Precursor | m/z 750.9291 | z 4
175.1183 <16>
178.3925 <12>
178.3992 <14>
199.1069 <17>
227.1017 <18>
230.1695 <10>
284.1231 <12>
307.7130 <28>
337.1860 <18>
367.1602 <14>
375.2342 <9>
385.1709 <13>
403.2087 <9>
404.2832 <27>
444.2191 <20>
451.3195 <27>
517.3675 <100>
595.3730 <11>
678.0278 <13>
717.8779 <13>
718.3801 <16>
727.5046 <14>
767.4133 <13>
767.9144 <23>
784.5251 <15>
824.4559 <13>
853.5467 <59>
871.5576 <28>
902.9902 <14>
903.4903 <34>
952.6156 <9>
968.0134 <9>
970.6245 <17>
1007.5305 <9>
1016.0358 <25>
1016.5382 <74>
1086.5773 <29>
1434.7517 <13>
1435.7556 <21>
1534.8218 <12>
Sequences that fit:
- [TMTpro]-VLPLGSVPEGTIVSNVEEK[TMTpro]PGDR (confidence 0.99)
Modified residues: a TMTpro tag on the N-terminus and a TMTpro tag on K19
Molecular formula: C120[13C]14H224N30[15N]4O42
Calculated mass: 2999.6788 Da
Precursor mass error: +2.8 ppm
Explained intensity: 60%
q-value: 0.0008
Protein's organism: Saccharomyces cerevisiae
Precursor neutral mass: 2999.687 Da
Peptide ends: one end was not made by the enzyme
Residues the ladder does not order: P3-L4, P8-E9, G10-I12, S14-K19, P20-D22
Identified fragments: 517.37 -> b2+, 853.55 -> b6-H2O+, 871.56 -> b6+, 404.28 -> b1+, 1016.04 -> y16++, 767.91 -> y11++ iso1, 1435.76 -> y10+ iso1, 444.22 -> y4+, 227.10 -> internal PE, 199.11 -> internal PE-CO, 970.62 -> b7+, 175.12 -> y1+, 718.38 -> y10++ iso1, 784.53 -> b5+, 902.99 -> y14++, 727.50 -> b4+, 767.41 -> y11++, 1434.75 -> y10+, 385.17 -> internal PEGT, 717.88 -> y10++, 284.12 -> internal PEG, 952.62 -> b7-H2O+, 1007.53 -> y16-NH3++

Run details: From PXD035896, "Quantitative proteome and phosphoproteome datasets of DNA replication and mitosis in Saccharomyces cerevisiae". The sample material stems from Saccharomyces cerevisiae. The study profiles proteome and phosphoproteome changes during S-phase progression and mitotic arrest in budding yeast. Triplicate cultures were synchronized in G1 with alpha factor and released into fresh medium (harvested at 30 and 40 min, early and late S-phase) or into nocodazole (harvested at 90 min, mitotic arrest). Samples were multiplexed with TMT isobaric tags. Recorded for this sample: strain: W303; material: cells; genotype: wild type; medium: YEPD (yeast extract, peptone, glucose); method: TMT isobaric labelling. Proteins were subjected to digestion with trypsin. The method of fragmentation was HCD.